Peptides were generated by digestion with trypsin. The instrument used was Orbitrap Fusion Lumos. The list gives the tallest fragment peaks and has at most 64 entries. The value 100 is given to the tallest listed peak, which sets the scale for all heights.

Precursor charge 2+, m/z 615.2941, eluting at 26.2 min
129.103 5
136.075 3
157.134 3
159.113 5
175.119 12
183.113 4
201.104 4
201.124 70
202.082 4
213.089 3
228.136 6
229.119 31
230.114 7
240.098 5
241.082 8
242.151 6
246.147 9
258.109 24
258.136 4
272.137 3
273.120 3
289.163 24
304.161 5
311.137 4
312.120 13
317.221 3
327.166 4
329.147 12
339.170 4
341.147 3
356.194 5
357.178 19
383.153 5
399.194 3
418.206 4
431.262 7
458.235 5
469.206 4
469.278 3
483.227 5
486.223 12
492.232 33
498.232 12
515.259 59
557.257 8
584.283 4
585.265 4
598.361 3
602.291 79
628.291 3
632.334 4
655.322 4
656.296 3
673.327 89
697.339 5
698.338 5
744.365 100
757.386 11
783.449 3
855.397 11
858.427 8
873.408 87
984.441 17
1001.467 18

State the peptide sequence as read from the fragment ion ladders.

Charge 2+ and m/z 615.2941 put the neutral mass of the precursor at 1228.574 Da.

y ions, from the C-terminus, starting at water plus a proton (19.018):
y1 175.119: +156.101 = R
y2 289.163: +114.044 = N
y3 418.206: +129.043 = E
y4 515.259: +97.053 = P
y5 602.291: +87.032 = S
y6 673.327: +71.036 = A
y7 744.365: +71.038 = A
y8 873.408: +129.043 = tentatively E
y9 1001.467: +128.059 = Q
From: last y ion; to: whole peptide (MH+); difference: 228.11 = perhaps D + L/I, or E + V (order unknown)

b series, N-terminal residue first, counted from a proton (1.007):
b2 229.119: +228.112 = perhaps D + L/I, or E + V, or M + P (order unknown)
b3 357.178: +128.059 = Q
b4 486.223: +129.045 = tentatively E
b5 557.257: +71.034 = A
b6 628.291: +71.034 = A

That gives {228.112}Q{129.045}AASPENR; these steps do not settle the rest.

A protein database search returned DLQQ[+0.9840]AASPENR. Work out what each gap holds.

The gap of 228.112 is DL, calculated 228.111.
The gap of 129.045 is Q[+0.9840], calculated 129.043.
Peptide mass: 1228.568 Da (calculated).

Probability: 0.99
Identified fragments: y1 +R at 175.119; y2 +N at 289.163; y3 +E at 418.206; y4 +P at 515.259; y5 +S at 602.291; y6 +A at 673.327; y7 +A at 744.365; y8 +Q[+0.9840] at 873.408; y9 +Q at 1001.467; b2 +DL at 229.119; b3 +Q at 357.178; b4 +Q[+0.9840] at 486.223; b5 +A at 557.257; b6 +A at 628.291; y2-NH3 at 272.137; y4-NH3 at 498.232; y5-H2O at 584.283; y5-NH3 at 585.265; y6-H2O at 655.322; y6-NH3 at 656.296; y8-H2O at 855.397; y9-NH3 at 984.441; y9-H2O^2+ at 492.232; b3-H2O at 339.170; a2 at 201.124; AAS internal at 230.114; LQ internal at 242.151; QQ[+0.9840] internal at 258.109; AASP internal at 327.166; QQ[+0.9840]A internal at 329.147; PEN internal at 341.147